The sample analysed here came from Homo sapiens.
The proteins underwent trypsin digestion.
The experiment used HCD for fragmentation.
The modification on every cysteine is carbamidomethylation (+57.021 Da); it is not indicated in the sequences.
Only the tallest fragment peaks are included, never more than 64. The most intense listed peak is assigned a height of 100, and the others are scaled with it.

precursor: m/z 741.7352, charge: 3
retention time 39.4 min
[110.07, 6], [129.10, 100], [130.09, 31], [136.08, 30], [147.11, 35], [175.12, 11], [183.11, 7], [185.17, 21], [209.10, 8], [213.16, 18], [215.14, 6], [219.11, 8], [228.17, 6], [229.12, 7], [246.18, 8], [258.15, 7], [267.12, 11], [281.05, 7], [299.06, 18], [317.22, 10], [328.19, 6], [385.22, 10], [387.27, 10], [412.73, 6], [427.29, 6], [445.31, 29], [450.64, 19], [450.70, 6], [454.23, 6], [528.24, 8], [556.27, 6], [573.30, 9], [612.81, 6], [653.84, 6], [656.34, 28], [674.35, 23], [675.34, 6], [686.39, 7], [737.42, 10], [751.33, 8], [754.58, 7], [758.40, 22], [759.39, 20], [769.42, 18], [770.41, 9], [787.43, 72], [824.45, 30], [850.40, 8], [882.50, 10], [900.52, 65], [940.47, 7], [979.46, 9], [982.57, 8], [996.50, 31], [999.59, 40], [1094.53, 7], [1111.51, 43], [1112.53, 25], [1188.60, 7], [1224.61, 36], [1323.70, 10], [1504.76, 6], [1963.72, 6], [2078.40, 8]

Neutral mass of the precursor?
Neutral mass = 3 × (m/z − 1.00728) = 2222.184 Da.

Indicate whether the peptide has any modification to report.
No, none to report.

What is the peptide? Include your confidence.
KSGNSVTLLVLDGDSYEKAVK (prob. 99%)

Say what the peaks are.
y_1-H2O 129.10, y_1-NH3 130.09, imm(Y) 136.08, y_1 147.11, LV-CO internal 185.17, LV internal 213.16, TL internal 215.14, y_2-H2O 228.17, LD internal 229.12, y_2 246.18, EK internal 258.15, y_3 317.22, VLD internal 328.19, b_8-H2O^2 385.22, y_7^2 412.73, VTLL internal 427.29, y_4 445.31, y_10^2 556.27, b_6 573.30, y_11^2 612.81, y_12-NH3^2 653.84, b_7-H2O 656.34, b_7 674.35, y_6 737.42, b_8-H2O 769.42, b_8-NH3 770.41, b_8 787.43, y_7 824.45, b_9-H2O 882.50, b_9 900.52, y_9-NH3 979.46, b_10-NH3 982.57, y_9 996.50, b_10 999.59, y_11 1224.61, y_12 1323.70

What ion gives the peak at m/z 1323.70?
m/z 1323.70 = y_12; the last 12 residues (VLDGDSYEKAVK), charge 1+.

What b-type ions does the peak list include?
b6, b7, b8, b9 and b10.

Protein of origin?
Na(+)/H(+) exchange regulatory cofactor NHE-RF3 (PDZK1, Q5T2W1), residues 77 to 97.